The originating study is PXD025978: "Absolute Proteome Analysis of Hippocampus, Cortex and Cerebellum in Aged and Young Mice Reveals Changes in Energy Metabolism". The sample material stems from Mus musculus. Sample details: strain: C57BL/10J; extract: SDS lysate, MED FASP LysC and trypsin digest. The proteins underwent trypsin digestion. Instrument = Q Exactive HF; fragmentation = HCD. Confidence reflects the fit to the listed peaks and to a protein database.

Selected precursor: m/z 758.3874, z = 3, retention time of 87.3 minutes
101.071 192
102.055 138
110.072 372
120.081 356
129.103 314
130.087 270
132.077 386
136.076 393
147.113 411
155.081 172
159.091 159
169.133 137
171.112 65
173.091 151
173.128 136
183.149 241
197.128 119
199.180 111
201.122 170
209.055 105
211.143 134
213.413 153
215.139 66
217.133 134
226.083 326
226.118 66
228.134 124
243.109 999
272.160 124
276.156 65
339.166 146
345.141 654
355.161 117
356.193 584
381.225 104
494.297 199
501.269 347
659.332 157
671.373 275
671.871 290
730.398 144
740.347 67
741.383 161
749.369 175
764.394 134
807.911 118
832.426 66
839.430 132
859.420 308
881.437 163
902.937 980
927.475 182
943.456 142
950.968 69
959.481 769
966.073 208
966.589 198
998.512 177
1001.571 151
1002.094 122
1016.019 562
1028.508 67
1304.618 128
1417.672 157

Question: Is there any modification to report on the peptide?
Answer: No modification to report.

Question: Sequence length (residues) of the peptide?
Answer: Residues: 20.

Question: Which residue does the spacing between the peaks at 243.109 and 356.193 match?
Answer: The two peaks differ by 113.084; this matches leucine or isoleucine (L/I), residue mass 113.084.

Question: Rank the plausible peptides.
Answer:
1. NQLLSCSADGTIRLWNPQEK 0.99

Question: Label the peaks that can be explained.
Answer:
* 101.071 = immonium Q
* 102.055 = immonium E
* 129.103 = y1-H2O
* 130.087 = y1-NH3
* 147.113 = y1
* 159.091 = immonium W
* 173.128 = int LS-CO
* 197.128 = int TI-H2O
* 201.122 = int LS
* 215.139 = int TI
* 226.083 = b2-NH3
* 226.118 = int PQ
* 243.109 = b2
* 272.160 = int GTI
* 276.156 = y2
* 339.166 = b3-NH3
* 345.141 = int ADGT
* 355.161 = int PQE
* 356.193 = b3
* 501.269 = y4
* 671.373 = y11²⁺
* 671.871 = y11²⁺ isotope
* 764.394 = y13²⁺
* 807.911 = y14²⁺
* 859.420 = y15²⁺
* 902.937 = y16²⁺
* 950.968 = y17-NH3²⁺
* 959.481 = y17²⁺
* 1016.019 = y18²⁺

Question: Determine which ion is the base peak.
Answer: At m/z 243.109: b2, corresponding to the first 2 residues (NQ), charge 1+.

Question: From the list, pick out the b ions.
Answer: b2 and b3.

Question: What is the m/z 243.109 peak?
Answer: Ion b2 is the peak at m/z 243.109: the first 2 residues (NQ), charge 1+.

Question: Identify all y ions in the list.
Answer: y1, y2, y4, y11, y13, y14, y15, y16, y17 and y18.